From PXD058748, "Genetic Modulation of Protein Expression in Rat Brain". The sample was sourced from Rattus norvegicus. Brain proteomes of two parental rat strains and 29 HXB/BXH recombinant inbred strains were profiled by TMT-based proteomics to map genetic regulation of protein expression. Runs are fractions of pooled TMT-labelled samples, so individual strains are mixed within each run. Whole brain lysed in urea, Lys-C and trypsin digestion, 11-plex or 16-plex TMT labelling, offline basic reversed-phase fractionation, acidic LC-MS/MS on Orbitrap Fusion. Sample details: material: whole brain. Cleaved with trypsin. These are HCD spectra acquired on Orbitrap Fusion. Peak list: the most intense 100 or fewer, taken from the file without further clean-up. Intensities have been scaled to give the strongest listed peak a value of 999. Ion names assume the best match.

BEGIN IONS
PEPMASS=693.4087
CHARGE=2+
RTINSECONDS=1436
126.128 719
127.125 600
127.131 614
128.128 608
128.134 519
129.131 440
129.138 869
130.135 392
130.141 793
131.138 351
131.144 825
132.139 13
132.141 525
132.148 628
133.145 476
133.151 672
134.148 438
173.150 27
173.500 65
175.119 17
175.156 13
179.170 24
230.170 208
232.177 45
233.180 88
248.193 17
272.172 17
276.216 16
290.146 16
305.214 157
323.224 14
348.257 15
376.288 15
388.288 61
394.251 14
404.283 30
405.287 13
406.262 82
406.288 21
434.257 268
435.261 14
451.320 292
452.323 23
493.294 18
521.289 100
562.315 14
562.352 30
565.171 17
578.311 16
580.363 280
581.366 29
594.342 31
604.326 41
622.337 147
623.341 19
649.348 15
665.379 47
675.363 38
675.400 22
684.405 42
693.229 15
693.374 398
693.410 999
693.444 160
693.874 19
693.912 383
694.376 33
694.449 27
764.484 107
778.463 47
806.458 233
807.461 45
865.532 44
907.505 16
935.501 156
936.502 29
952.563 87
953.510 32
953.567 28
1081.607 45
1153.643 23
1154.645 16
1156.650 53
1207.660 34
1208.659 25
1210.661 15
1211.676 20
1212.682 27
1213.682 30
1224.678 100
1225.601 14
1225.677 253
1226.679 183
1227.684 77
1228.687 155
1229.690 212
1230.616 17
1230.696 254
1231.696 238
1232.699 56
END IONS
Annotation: [(451.320, "y1"), (580.363, "y2"), (764.484, "y4"), (865.532, "y5"), (952.563, "y6"), (434.257, "b1"), (521.289, "b2"), (622.337, "b3"), (806.458, "b5"), (935.501, "b6"), (562.352, "y2-H2O"), (604.326, "b3-H2O"), (675.363, "b4-H2O"), (406.262, "a1"), (493.294, "a2"), (594.342, "a3"), (778.463, "a5"), (907.505, "a6"), (684.405, "p-H2O++"), (693.410, "p++"), (305.214, "cleaved tag"), (126.128, "reporter ion"), (127.125, "reporter ion"), (127.131, "reporter ion"), (128.128, "reporter ion"), (128.134, "reporter ion"), (129.131, "reporter ion"), (129.138, "reporter ion"), (130.135, "reporter ion"), (130.141, "reporter ion"), (131.138, "reporter ion"), (131.144, "reporter ion"), (132.139, "reporter ion"), (132.141, "reporter ion"), (132.148, "reporter ion"), (133.145, "reporter ion"), (133.151, "reporter ion"), (134.148, "reporter ion"), (435.261, "b1 isotope"), (452.323, "y1 isotope"), (581.366, "y2 isotope"), (623.341, "b3 isotope"), (693.912, "p++ isotope"), (807.461, "b5 isotope"), (936.502, "b6 isotope"), (953.567, "y6 isotope")]
Top candidate: [+304.2071]-ESTAIEK[+304.2071]
Posterior probability: 90%
Next best: none in contention
Modified residues: a TMTpro tag on the N-terminus and a TMTpro tag on K7
Elemental formula: C48[13C]14H106N10[15N]4O20
Bond coverage: 5 of 6
Protein match: A-kinase anchor protein 12 (Akap12, Q5QD51)
Taxon: Rattus norvegicus
Precursor neutral mass: 1384.803 Da